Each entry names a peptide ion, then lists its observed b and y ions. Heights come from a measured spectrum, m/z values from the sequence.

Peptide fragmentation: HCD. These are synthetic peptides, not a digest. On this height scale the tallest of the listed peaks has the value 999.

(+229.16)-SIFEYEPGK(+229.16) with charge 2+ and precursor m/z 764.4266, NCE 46
317.202 999 b1
376.276 220 y1
430.286 470 b2
433.297 120 y2
530.350 500 y3
577.355 300 b3
659.393 30 y4
706.397 370 b4
822.456 20 y5
869.461 50 b5
998.503 10 b6

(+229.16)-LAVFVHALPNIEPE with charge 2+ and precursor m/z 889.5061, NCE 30
148.060 50 y1
245.113 410 y2
343.254 40 b1
374.156 30 y3
414.291 40 b2
484.300 779 b7++
513.360 90 b3
540.842 579 b8++
589.368 30 b9++
646.390 390 b10++
660.428 140 b4
698.336 220 y6
702.932 390 b11++
759.497 290 b5
767.453 999 b12++
811.420 20 y7
815.980 20 b13++
896.556 210 b6
967.593 380 b7
1019.516 10 y9
1080.677 579 b8
1291.772 20 b10
1404.856 10 b11
1533.899 30 b12

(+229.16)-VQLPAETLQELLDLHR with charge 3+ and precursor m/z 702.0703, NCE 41
175.119 280 y1
312.178 90 y2
329.239 160 b1
425.262 420 y3
457.297 639 b2
540.289 170 y4
570.381 999 b3
653.373 170 y5
667.434 40 b4
738.471 270 b5
766.457 190 y6
867.514 270 b6
895.500 190 y7
968.561 160 b7
1023.558 150 y8
1081.646 30 b8
1136.642 40 y9
1237.690 20 y10

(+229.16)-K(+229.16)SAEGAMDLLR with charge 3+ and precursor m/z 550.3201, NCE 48
175.119 999 y1
288.203 90 y2
294.218 80 b1++
337.734 90 b2++
373.252 70 b3++
401.287 649 y3
437.774 260 b4++
466.284 430 b5++
501.803 370 b6++
516.314 80 y4
567.323 80 b7++
587.428 20 b1
624.837 410 b8++
647.354 30 y5
674.460 10 b2
775.413 140 y7
874.540 20 b4
904.456 30 y8
931.561 30 b5
975.493 30 y9
1002.598 30 b6
1062.525 50 y10
1248.666 20 b8

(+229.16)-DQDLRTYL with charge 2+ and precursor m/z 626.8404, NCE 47
132.102 30 y1
295.165 60 y2
345.197 350 b1
396.213 20 y3
429.238 30 b5++
473.256 230 b2
552.314 340 y4
561.293 10 b7++
588.283 999 b3
665.398 310 y5
701.367 90 b4
908.484 40 y7

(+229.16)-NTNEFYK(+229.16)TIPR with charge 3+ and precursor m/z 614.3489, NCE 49
175.119 939 y1
272.172 879 y2
344.213 719 b1
385.256 210 y3
445.261 529 b2
486.303 200 y4
559.304 639 b3
577.350 50 y7++
678.372 140 b7++
688.346 999 b4
835.415 410 b5
998.478 180 b6
1006.625 50 y6

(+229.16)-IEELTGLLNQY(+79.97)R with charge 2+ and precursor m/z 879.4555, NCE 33
175.119 929 y1
343.254 999 b1
418.149 210 y2
472.297 849 b2
601.339 849 b3
660.250 480 y4
714.424 869 b4
815.471 589 b5
872.493 539 b6
943.440 769 y7
985.577 559 b7
1044.487 430 y8
1098.661 569 b8
1157.571 529 y9
1212.704 320 b9
1286.614 430 y10
1415.657 569 y11

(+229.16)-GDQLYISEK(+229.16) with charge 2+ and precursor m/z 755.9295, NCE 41
287.192 90 b1
376.276 509 y1
402.219 999 b2
505.318 180 y2
530.277 749 b3
592.350 629 y3
643.361 769 b4
705.434 320 y4
806.425 799 b5
868.498 350 y5
919.509 330 b6
981.582 100 y6
1006.541 160 b7
1109.640 130 y7
1135.583 90 b8

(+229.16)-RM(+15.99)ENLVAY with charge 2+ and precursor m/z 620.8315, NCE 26
182.081 200 y1
253.118 250 y2
352.187 20 y3
386.271 30 b1
388.700 90 b4++
445.242 380 b5++
494.776 999 b6++
530.295 899 b7++
662.349 30 b3
776.392 30 b4
889.476 110 b5
988.545 190 b6
1059.582 70 b7